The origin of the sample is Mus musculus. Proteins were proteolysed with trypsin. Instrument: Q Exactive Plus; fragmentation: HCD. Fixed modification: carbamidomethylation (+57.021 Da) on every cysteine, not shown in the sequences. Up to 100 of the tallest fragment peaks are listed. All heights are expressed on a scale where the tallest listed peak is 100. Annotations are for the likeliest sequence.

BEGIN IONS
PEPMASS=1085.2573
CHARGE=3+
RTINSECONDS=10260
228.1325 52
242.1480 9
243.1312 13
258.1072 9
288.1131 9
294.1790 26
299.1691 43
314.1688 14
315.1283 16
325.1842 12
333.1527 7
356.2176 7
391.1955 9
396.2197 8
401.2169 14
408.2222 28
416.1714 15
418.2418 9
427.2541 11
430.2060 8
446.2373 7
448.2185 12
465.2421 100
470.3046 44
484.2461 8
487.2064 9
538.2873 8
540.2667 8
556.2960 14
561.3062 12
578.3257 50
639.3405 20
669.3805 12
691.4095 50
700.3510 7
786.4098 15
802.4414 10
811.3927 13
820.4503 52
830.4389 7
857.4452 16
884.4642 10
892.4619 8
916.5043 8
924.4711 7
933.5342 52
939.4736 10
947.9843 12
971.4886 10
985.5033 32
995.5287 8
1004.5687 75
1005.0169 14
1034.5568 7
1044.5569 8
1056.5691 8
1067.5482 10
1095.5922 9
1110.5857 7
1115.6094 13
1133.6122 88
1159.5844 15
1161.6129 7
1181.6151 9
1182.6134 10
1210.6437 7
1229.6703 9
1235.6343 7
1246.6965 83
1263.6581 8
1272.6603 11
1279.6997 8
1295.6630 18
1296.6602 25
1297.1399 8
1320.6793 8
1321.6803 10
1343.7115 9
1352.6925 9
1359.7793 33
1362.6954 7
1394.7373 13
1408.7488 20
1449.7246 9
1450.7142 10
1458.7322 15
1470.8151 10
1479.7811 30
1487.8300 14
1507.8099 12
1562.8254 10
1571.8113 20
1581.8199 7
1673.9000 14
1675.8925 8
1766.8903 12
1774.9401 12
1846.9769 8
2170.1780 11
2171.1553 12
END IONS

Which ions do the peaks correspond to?
228.1325  b2
242.1480  int. QL
243.1312  int. LE
258.1072  int. EQ
294.1790  y2
299.1691  b3
314.1688  int. LEA
315.1283  int. GEQ
325.1842  int. PNI
333.1527  int. NAF
356.2176  int. LLE
391.1955  y3-NH3
396.2197  int. PNIA
408.2222  y3
416.1714  int. TGEQ
418.2418  a4
427.2541  int. LLEA
446.2373  b4
448.2185  y4-NH3
465.2421  y4
484.2461  b9-H2O++
578.3257  y5
691.4095  y6
802.4414  y7-H2O
820.4503  y7
830.4389  b8-H2O
916.5043  y8-NH3
933.5342  y8
939.4736  b18-NH3++
947.9843  b18++
985.5033  b9
1004.5687  y9
1067.5482  b10-NH3
1115.6094  y10-H2O
1133.6122  y10
1181.6151  b11
1182.6134  b11 iso1
1229.6703  y11-NH3
1246.6965  y11
1295.6630  b12
1296.6602  b12 iso1
1359.7793  y12
1408.7488  b13
1470.8151  y13-NH3
1479.7811  b14
1487.8300  y13
1562.8254  b15-H2O
1673.9000  y15
1766.8903  b17
1774.9401  y16
2170.1780  y20

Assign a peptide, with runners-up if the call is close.
LNAFSTTIHVPNIATGEQLLEALELLGNFK - 99%